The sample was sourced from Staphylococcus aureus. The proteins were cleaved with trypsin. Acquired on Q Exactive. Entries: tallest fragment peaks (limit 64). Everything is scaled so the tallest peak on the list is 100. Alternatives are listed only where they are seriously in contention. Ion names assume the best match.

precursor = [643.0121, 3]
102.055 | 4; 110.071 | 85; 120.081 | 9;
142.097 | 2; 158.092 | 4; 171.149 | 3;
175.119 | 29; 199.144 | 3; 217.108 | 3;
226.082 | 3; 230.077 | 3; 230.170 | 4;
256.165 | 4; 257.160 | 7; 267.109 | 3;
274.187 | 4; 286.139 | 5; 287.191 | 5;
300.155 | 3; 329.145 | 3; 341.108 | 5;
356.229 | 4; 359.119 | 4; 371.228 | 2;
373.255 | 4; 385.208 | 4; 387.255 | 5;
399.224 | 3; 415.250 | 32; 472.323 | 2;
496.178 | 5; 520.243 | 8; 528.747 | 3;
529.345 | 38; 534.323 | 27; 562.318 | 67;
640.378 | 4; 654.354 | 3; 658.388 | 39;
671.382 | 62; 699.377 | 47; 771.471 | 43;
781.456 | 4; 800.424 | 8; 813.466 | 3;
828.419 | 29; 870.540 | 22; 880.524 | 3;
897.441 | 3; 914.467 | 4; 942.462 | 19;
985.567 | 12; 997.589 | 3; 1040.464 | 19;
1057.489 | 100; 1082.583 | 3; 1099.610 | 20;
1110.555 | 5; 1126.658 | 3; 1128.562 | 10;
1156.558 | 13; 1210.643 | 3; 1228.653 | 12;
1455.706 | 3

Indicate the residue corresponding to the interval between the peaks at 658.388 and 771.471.
They sit 113.083 apart, and that matches leucine or isoleucine (L/I) (residue mass 113.084).

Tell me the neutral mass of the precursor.
A neutral mass of 1926.014 Da follows from (m/z − 1.00728) × 3.

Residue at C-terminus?
R = arginine.

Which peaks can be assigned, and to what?
b7 1057.489, imm H 110.071, b3 562.318, a4 671.382, b4 699.377, y7 771.471, y6 658.388, y5 529.345, b2 415.250, y1 175.119, b5 828.419, a3 534.323, y8 870.540, y10 1099.610, b6 942.462, b7-NH3 1040.464, b8 1156.558, y11 1228.653, y9 985.567, a8 1128.562, imm F 120.081, b7-H2O 2+ 520.243, a5 800.424, y2-NH3 257.160, EGV internal 286.139, a2 387.255, b1 287.191, HEND internal 496.178, END-H2O internal 341.108, y3-NH3 356.229, a6 914.467, whole tag 230.170, y1-NH3 158.092, y6-H2O 640.378, imm E 102.055, EGVV internal 385.208, y2 274.187, END internal 359.119, y3 373.255, GVV internal 256.165, IEG internal 300.155, NDV internal 329.145, VV internal 199.144, y10-NH3 1082.583, b11 1455.706, HE internal 267.109, y11-H2O 1210.643, VIEG internal 399.224, ND internal 230.077, VV-CO internal 171.149, y4 472.323

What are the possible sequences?
(+229.16)-GQFHENDVIEGVVVR (99%)

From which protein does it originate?
Small ribosomal subunit protein bS1 (rpsA, Q99U14), residues 274 to 288.

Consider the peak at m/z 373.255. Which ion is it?
m/z 373.255 is identified as y3, representing the last 3 residues (VVR), charge 1+.

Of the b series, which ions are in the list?
b1, b2, b3, b4, b5, b6, b7, b8 and b11.